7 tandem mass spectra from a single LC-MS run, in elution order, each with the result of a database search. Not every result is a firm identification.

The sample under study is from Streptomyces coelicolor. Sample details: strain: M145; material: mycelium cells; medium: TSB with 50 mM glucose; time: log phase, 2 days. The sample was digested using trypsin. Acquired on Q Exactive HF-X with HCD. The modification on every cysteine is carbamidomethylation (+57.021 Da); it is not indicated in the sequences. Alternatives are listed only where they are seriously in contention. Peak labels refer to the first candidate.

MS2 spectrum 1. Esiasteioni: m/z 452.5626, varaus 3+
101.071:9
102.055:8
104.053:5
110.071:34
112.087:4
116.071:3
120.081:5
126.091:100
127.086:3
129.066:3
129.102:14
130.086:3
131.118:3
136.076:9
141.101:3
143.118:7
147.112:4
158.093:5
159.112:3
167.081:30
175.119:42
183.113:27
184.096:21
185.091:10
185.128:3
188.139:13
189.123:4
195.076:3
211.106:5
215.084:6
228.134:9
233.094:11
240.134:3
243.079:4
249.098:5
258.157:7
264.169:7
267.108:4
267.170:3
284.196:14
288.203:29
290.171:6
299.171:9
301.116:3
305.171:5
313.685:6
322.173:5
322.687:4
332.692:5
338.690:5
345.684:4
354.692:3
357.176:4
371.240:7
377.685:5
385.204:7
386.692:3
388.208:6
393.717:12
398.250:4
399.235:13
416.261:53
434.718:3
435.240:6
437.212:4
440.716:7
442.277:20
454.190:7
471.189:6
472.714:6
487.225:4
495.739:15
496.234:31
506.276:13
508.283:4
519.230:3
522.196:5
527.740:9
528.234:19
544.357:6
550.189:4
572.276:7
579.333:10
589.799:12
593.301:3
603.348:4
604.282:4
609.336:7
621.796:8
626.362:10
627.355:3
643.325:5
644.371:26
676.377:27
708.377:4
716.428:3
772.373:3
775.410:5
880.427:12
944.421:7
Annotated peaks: 175.119 -> y1 +R | 435.240 -> y3 +LM[Oxidation] | 506.276 -> y4 +A | 643.325 -> y5 +H | 322.173 -> y5²⁺ | 772.373 -> y6 +E | 386.692 -> y6²⁺ | 944.421 -> y8 +GD | 472.714 -> y8²⁺ | 621.796 -> y10²⁺ +K[Acetyl]Q | 284.196 -> b2 +IK[Acetyl] | 357.176 -> b6²⁺ | 158.093 -> y1-NH3 | 258.157 -> y2-CH4SO | 371.240 -> y3-CH4SO | 442.277 -> y4-CH4SO | 579.333 -> y5-CH4SO | 290.171 -> y5-CH4SO²⁺ | 708.377 -> y6-CH4SO | 354.692 -> y6-CH4SO²⁺ | 377.685 -> y6-H2O²⁺ | 880.427 -> y8-CH4SO | 440.716 -> y8-CH4SO²⁺ | 527.740 -> y9-H2O²⁺ | 528.234 -> y9-NH3²⁺ | 589.799 -> y10-CH4SO²⁺ | 267.170 -> b2-NH3 | 101.071 -> imm Q | 102.055 -> imm E | 104.053 -> imm M | 110.071 -> imm H | 112.087 -> imm R-NH3 | 126.091 -> imm K(ac)-NH3 | 143.118 -> imm K(ac)
Candidate: IK[Acetyl]QGDEHALM[Oxidation]R 98%
Mods: acetylation on K2 and oxidation on M10
Mass error: -0.3 ppm

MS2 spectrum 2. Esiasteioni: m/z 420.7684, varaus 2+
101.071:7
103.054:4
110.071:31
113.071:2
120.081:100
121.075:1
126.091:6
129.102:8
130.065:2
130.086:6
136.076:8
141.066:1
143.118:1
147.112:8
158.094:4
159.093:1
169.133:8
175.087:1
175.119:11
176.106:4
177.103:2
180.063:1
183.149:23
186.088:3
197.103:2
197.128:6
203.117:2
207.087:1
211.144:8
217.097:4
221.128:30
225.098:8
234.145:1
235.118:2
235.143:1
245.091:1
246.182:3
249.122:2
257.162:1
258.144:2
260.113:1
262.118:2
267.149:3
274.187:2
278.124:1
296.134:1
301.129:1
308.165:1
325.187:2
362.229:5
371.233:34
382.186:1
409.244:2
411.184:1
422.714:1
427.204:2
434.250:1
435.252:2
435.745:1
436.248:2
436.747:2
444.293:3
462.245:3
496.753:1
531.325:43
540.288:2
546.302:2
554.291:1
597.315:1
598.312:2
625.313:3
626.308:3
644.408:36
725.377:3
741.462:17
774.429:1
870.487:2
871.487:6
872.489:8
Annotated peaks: 175.119 -> y1 +R | 274.187 -> y2 +V | 444.293 -> y3 +K[Acetyl] | 531.325 -> y4 +S | 644.408 -> y5 +L | 741.462 -> y6 +P | 371.233 -> y6²⁺ | 197.128 -> b2 +VP | 158.094 -> y1-NH3 | 257.162 -> y2-NH3 | 362.229 -> y6-H2O²⁺ | 169.133 -> a2 | 126.091 -> imm K(ac)-NH3 | 143.118 -> imm K(ac)
Candidate: VPLSK[Acetyl]VR 95%
Mods: acetylation on K5
Mass error: -0.8 ppm

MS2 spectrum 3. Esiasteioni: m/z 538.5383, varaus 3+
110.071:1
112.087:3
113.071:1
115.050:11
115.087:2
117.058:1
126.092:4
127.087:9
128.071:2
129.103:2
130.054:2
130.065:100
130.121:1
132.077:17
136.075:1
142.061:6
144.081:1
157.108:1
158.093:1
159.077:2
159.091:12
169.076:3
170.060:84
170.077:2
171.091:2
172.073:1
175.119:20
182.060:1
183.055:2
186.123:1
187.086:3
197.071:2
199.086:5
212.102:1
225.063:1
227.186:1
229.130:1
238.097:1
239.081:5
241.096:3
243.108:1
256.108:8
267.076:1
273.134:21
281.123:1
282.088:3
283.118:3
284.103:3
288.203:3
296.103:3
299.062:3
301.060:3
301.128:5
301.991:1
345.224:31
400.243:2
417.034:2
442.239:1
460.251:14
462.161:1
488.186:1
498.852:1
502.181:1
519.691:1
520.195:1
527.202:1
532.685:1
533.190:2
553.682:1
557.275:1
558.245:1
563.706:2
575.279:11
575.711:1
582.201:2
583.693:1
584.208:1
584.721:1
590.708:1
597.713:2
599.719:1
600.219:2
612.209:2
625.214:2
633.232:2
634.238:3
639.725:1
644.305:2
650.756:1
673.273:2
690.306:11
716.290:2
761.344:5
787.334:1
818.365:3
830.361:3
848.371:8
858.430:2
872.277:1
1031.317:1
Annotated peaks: nothing assigned
Candidate: no confident match

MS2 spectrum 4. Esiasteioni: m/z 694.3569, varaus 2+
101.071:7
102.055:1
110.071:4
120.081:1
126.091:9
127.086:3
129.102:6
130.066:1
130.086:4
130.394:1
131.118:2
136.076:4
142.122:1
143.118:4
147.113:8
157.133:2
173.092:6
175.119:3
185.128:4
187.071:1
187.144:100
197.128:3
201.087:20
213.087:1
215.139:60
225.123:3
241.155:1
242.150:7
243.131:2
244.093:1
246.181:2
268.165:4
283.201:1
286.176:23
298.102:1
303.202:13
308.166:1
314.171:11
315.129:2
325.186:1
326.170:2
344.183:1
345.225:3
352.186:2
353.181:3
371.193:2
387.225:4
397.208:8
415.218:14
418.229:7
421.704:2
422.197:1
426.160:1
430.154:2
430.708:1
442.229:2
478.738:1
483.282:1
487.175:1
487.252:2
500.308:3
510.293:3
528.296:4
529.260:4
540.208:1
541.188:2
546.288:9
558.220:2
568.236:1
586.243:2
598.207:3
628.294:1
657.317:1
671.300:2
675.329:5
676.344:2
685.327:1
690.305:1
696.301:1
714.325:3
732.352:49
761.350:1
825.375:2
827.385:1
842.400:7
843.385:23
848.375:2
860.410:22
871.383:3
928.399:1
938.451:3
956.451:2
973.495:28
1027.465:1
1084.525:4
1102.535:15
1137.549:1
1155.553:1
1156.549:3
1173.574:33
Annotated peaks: nothing assigned
Candidate: unknown

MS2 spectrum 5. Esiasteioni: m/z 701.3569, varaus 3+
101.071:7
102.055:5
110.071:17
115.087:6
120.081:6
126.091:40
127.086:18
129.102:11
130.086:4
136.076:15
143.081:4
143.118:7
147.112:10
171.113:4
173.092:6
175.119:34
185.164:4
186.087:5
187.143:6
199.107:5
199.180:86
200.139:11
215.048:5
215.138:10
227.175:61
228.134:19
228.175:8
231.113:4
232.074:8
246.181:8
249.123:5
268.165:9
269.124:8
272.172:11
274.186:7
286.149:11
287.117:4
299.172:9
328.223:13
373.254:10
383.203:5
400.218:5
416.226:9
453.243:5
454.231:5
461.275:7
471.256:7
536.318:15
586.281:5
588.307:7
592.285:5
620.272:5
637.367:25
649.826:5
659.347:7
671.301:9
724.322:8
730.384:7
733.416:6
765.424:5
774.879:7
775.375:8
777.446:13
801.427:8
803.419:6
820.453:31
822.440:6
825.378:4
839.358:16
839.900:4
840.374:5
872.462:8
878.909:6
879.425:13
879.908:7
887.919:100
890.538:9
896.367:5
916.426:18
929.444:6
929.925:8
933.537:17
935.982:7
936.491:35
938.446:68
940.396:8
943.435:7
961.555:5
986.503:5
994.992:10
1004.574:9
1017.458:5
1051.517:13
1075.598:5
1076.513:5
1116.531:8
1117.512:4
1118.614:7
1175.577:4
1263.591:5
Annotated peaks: 175.119 -> y1 +R | 274.186 -> y2 +V | 373.254 -> y3 +V | 536.318 -> y4 +Y | 637.367 -> y5 +T | 765.424 -> y6 +Q | 822.440 -> y7 +G | 936.491 -> y9 +GG | 1051.517 -> y10 +D | 1263.591 -> y12 +PD | 774.879 -> y14²⁺ +RE | 887.919 -> y16²⁺ +PE | 592.285 -> y16³⁺ | 938.446 -> y17²⁺ +T | 994.992 -> y18²⁺ +L | 227.175 -> b2 +LL | 328.223 -> b3 +T | 878.909 -> y16-H2O²⁺ | 929.444 -> y17-H2O²⁺ | 929.925 -> y17-NH3²⁺ | 199.180 -> a2 | 171.113 -> internal TP-CO | 186.087 -> internal GQ | 187.143 -> internal LT-CO | 199.107 -> internal TP | 215.138 -> internal LT | 286.149 -> internal ER | 383.203 -> internal PER | 724.322 -> internal PEREPD | 101.071 -> imm Q | 102.055 -> imm E | 136.076 -> imm Y | 775.375 -> y14²⁺ 13C
Candidate: LLTPEREPDDGGGQTYVVR 99%
Mods: none
Mass error: +2.3 ppm

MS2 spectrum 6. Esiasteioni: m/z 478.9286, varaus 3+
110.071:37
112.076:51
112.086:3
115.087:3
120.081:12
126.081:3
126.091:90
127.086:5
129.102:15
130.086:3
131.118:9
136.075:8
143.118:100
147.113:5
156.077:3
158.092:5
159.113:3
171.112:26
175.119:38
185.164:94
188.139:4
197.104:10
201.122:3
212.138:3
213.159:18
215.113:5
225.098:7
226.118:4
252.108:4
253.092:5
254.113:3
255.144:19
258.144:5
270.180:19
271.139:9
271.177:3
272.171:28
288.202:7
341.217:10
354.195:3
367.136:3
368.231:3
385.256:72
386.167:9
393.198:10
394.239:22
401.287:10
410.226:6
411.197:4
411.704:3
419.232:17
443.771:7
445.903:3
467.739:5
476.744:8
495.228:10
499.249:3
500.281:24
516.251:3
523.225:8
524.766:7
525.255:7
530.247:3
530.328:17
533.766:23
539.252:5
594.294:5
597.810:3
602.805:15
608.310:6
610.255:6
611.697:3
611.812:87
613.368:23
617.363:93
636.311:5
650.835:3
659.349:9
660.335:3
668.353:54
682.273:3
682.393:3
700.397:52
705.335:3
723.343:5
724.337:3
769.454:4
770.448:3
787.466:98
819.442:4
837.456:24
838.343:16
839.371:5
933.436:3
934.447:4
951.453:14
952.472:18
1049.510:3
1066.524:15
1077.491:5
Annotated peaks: nothing assigned
Candidate: no peptide assigned

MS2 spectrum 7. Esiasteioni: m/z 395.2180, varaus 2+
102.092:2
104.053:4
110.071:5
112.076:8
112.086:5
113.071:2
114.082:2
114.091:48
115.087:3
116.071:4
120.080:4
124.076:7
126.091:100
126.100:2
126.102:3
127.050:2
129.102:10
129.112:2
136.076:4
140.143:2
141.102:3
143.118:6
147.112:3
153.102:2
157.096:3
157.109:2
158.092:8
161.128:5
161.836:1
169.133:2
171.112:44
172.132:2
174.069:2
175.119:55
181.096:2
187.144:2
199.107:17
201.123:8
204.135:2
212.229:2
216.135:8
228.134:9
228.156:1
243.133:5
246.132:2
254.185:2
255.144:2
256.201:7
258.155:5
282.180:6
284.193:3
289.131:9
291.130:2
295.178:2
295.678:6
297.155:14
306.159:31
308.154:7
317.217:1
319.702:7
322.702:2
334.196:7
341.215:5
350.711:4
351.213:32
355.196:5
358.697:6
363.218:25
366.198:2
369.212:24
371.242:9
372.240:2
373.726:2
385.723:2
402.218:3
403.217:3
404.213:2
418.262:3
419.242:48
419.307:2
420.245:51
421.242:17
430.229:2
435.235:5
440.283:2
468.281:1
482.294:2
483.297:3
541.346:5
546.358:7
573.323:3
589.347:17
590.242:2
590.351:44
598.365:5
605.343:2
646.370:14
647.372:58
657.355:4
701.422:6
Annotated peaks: nothing assigned
Candidate: none found